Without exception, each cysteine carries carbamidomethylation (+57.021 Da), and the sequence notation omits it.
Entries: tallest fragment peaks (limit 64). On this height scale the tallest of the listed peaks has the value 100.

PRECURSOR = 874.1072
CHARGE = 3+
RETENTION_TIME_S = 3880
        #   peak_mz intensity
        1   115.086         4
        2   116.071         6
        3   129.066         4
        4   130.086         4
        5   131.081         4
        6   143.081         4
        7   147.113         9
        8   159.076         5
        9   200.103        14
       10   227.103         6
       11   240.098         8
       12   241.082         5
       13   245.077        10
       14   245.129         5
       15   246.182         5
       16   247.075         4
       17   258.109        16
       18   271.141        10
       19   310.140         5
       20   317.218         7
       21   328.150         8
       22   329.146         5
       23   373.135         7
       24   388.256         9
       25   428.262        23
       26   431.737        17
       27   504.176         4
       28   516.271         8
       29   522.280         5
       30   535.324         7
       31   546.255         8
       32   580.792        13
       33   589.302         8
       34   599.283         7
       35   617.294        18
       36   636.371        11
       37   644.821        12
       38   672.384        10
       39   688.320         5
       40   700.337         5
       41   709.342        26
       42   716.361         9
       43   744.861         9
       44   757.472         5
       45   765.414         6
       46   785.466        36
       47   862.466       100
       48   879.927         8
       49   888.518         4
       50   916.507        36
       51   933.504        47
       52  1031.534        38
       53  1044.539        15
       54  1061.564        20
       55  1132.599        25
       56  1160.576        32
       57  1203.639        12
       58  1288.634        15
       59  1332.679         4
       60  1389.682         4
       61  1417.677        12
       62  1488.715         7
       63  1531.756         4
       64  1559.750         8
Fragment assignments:
147.11,y1
246.18,y2
317.22,y3
388.26,y4
535.32,y5
636.37,y6
765.41,y7
862.47,y8
431.74,y8^2
933.50,y9
1061.56,y10
1132.60,y11
1203.64,y12
1332.68,y13
159.08,b2
428.26,b4
672.38,b6
785.47,b7
916.51,b8
1031.53,b9
516.27,b9^2
1160.58,b10
580.79,b10^2
1288.63,b11
644.82,b11^2
1417.68,b12
709.34,b12^2
1488.72,b13
744.86,b13^2
1559.75,b14
879.93,b16^2
130.09,y1-17
1044.54,y10-17
522.28,y10-18^2
700.34,b12-18^2
131.08,a2
757.47,a7
888.52,a8
1389.68,a12
1531.76,a14
115.09,int AA-28
143.08,int AA
200.10,int AQ
227.10,int PE
240.10,int EQ-18
245.08,int DE
245.13,int PF
247.08,int MD
258.11,int EQ
271.14,int AAQ
310.14,int PET-18
328.15,int PET
329.15,int QEA
373.14,int DEQ
504.18,int MDEQ
546.26,int PETFA
617.29,int PETFAA
Hits:
  SAIRPFLMDEQEAAQAPETFAAVK 0.99
Formula: C116H182N30O37S
Precursor error: -0.2 ppm
Share of listed intensity explained: 95%
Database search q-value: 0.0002
Taxon: Dehalobacter restrictus
Peptide ends: one end was not made by the enzyme
Residues the ladder does not order: S1-A2, I3-R4, P5-F6

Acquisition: Sample from Dehalobacter restrictus. Proteolysis was carried out with trypsin. The peptide ions were fragmented by HCD; the mass spectrometer was Orbitrap Exploris 480.